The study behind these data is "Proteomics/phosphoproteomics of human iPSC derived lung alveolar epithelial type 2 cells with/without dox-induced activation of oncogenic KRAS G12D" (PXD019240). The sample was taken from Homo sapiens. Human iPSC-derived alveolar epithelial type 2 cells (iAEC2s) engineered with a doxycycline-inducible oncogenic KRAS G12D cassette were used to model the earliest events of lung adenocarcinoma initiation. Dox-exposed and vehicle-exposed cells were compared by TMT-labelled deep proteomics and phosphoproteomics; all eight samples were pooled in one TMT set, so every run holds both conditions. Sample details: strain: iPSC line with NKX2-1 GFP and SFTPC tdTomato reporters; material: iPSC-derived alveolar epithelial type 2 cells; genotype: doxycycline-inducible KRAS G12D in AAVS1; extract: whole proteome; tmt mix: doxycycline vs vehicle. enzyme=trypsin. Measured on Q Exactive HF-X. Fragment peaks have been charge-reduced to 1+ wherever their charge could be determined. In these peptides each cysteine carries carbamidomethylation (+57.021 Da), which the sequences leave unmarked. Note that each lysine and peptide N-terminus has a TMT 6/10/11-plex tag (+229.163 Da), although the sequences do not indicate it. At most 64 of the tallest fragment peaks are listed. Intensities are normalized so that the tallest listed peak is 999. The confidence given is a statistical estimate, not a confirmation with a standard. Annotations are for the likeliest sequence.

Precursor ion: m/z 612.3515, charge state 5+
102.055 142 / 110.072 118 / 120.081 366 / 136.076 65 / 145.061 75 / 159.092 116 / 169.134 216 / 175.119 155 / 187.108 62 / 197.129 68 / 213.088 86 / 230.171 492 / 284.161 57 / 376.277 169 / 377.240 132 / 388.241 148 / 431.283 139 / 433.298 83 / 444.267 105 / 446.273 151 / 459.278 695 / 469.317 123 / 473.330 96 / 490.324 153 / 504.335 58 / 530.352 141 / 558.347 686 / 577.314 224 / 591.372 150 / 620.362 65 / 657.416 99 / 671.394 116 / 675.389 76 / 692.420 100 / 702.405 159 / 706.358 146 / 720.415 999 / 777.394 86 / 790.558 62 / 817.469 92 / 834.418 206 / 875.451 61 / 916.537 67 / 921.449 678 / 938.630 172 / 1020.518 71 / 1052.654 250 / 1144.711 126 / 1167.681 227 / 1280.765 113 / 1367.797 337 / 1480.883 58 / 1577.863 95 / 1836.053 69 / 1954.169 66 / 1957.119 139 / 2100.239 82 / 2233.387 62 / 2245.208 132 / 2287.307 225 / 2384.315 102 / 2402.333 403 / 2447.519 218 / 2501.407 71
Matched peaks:
376.277 → y(1)
433.298 → y(2)
790.558 → y(3)
469.317 → y(4)++
1052.654 → y(5)
1167.681 → y(6)
1280.765 → y(7)
1367.797 → y(8)
1480.883 → y(9)
2100.239 → y(12)
388.241 → b(2)
459.278 → b(3)
558.347 → b(4)
657.416 → b(5)
1577.863 → b(11)
2384.315 → y(15)-NH3
431.283 → a(3)
530.352 → a(4)
620.362 → internal FKD
102.055 → immonium E
120.081 → immonium F
230.171 → intact tag
Candidate sequences:
1) GTAVVN[+0.9840]GEFKDLSLDDFKGK - 90%
Modified residues: deamidation on N6; Theoretical neutral mass: 3056.7205 Da; Error: +0.2 ppm; Intensity explained: 41%; Cleavages seen: 14 of 19; Protein: Thioredoxin-dependent peroxide reductase, mitochondrial (PRDX3, P30048); Taxon: Homo sapiens; Residues the ladder does not order: G1-T2, N6-E8, F9-D11